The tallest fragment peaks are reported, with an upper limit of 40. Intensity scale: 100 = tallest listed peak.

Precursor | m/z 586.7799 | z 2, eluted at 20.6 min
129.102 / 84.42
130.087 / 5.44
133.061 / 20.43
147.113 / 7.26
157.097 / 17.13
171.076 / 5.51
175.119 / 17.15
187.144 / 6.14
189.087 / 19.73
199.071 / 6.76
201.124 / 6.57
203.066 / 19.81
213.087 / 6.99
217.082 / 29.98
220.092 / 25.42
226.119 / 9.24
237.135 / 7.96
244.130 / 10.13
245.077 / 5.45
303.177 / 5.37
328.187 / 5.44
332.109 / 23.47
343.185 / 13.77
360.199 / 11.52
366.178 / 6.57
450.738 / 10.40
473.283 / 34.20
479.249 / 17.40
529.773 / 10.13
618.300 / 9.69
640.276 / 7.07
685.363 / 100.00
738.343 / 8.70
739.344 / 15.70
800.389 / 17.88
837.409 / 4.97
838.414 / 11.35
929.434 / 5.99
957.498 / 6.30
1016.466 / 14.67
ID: GVSEDPDLANR
Certainty: 0.99
Error: -1.4 ppm | Matched intensity: 66% | Bonds covered: 7 of 10 | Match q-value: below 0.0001 | Protein match: Cadherin-16 (Cdh16, O88338) | Position in protein: 690-700 | Protein's organism: Mus musculus | Order taken from the database: G1-V2, P6-D7, A9-N10
Assignments:
129.102 / 84.42 <a_2>
130.087 / 5.44 <?>
133.061 / 20.43 <?>
147.113 / 7.26 <?>
157.097 / 17.13 <b_2>
171.076 / 5.51 <?>
175.119 / 17.15 <y_1>
187.144 / 6.14 <?>
189.087 / 19.73 <SE-CO internal>
199.071 / 6.76 <SE-H2O internal>
201.124 / 6.57 <?>
203.066 / 19.81 <?>
213.087 / 6.99 <DP internal>
217.082 / 29.98 <SE internal>
220.092 / 25.42 <?>
226.119 / 9.24 <b_3-H2O>
237.135 / 7.96 <?>
244.130 / 10.13 <b_3>
245.077 / 5.45 <ED internal>
303.177 / 5.37 <?>
328.187 / 5.44 <?>
332.109 / 23.47 <SED internal>
343.185 / 13.77 <y_6^2>
360.199 / 11.52 <y_3>
366.178 / 6.57 <?>
450.738 / 10.40 <?>
473.283 / 34.20 <y_4>
479.249 / 17.40 <?>
529.773 / 10.13 <?>
618.300 / 9.69 <?>
640.276 / 7.07 <?>
685.363 / 100.00 <y_6>
738.343 / 8.70 <?>
739.344 / 15.70 <?>
800.389 / 17.88 <y_7>
837.409 / 4.97 <?>
838.414 / 11.35 <?>
929.434 / 5.99 <y_8>
957.498 / 6.30 <?>
1016.466 / 14.67 <y_9>

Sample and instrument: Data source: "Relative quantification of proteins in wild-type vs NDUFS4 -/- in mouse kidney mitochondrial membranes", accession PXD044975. The sample was sourced from Mus musculus. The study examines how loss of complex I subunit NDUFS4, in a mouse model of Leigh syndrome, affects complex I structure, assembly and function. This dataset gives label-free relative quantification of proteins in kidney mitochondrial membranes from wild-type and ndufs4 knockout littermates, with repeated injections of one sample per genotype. Recorded for this sample: material: kidney mitochondrial membranes; genotype: wild type; health: healthy; time: age 4-5 weeks. The protein sample was treated with trypsin for digestion. Mass spectrometer: Q Exactive HF. Fragmentation method: HCD.